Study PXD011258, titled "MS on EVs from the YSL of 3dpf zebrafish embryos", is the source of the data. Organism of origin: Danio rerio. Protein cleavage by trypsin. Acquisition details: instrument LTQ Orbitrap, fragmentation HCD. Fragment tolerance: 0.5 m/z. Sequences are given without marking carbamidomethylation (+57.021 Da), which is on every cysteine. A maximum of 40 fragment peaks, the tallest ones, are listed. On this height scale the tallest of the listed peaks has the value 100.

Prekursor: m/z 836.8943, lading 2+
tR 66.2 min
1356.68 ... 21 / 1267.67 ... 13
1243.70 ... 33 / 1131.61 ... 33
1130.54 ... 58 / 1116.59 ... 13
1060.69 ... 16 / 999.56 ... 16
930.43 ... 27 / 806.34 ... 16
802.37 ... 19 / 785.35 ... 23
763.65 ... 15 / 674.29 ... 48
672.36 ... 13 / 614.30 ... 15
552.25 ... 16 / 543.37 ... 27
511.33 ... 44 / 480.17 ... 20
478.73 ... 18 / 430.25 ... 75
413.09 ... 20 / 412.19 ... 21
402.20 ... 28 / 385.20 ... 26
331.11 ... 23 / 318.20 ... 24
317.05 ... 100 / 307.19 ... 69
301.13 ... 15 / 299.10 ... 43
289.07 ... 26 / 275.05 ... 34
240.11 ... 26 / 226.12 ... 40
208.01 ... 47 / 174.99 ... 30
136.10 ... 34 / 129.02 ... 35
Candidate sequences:
#1 [Acetyl]-CNLLAEKQYGFCK	moderate, 75%
Marked peaks: y2 at 307.19; y4 at 511.33; y5 at 674.29; y6 at 802.37; y7 at 930.43; y9 at 1130.54; y10 at 1243.70; y11 at 1356.68; b2 at 317.05; b3 at 430.25; b4 at 543.37; b5 at 614.30; b8 at 999.56; y6-NH3 at 785.35; b2-H2O at 299.10; b3-H2O at 412.19; a1 at 174.99; a2 at 289.07; a3 at 402.20; imm(Y) at 136.10; y9 M+1 at 1131.61